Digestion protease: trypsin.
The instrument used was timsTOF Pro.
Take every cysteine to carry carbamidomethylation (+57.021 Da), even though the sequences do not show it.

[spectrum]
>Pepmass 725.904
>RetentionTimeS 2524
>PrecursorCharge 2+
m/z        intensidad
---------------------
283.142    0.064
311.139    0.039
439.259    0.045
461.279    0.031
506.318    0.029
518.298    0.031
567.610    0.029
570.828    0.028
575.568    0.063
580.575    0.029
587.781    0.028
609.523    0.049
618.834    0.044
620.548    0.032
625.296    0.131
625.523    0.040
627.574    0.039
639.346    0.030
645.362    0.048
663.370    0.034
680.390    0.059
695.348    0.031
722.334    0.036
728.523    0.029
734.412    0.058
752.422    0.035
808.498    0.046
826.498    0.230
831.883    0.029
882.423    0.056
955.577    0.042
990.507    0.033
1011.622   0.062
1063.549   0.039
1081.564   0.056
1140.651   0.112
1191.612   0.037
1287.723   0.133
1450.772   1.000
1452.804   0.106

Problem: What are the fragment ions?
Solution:
283.142,a2
311.139,b2
506.318,y9^2
570.828,y10^2
587.781,b10-17^2
625.296,b5
808.498,y7-18
826.498,y7
1011.622,y9
1063.549,b9
1140.651,y10
1191.612,b10
1287.723,y11

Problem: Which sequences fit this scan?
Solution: YFEGKPVIEQIK
Probability correct: 99%